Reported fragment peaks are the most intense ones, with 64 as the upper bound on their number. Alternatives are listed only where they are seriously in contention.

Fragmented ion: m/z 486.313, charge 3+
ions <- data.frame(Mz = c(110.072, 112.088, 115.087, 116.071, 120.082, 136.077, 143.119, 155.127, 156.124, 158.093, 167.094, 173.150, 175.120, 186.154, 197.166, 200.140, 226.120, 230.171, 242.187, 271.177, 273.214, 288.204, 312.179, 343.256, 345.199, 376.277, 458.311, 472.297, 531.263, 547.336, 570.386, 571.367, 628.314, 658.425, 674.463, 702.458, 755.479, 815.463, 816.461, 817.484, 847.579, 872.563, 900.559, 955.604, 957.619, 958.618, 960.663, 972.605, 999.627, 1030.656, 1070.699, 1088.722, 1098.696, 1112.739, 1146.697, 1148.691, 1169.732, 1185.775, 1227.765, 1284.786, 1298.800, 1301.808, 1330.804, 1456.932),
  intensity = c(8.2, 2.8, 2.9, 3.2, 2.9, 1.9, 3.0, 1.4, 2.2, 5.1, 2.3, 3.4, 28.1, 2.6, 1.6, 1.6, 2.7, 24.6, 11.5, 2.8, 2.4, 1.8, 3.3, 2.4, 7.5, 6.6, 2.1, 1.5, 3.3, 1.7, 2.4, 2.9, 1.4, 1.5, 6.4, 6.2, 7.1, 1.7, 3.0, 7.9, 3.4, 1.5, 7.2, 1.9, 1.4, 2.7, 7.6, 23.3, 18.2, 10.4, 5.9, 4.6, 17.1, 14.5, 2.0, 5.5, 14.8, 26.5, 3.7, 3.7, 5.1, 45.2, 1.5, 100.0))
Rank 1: (+229.16)-DK(+229.16)PTVVALR (0.99)
Modifications: a TMT 6/10/11-plex tag on the N-terminus and a TMT 6/10/11-plex tag on K2
Formula: C60[13C]8H119N15[15N]2O17
Matched intensity: 53%
Bonds covered: 8 of 8
Species: Cupriavidus necator
Neutral mass: 1455.917 Da
What each peak is: 112.09 immonium R-NH3, 158.09 y1-NH3, 175.12 y1, 230.17 cleaved tag, 271.18 y2-NH3, 288.20 y2, 345.20 b1, 458.31 y4, 658.43 y6, 674.46 a2, 702.46 b2, 755.48 y7, 872.56 a4, 900.56 b4, 999.63 b5, 1070.70 a6, 1098.70 b6, 1112.74 y8, 1169.73 b7, 1456.93 precursor

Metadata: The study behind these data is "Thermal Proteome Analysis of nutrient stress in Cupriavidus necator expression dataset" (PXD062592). Species of origin: Cupriavidus necator H16. The sample: strain: H16; material: cells. Cleavage enzyme: trypsin. Note that the instrument was Q Exactive. Processing: isotope clusters collapsed and converted to charge 1; other peaks left as measured.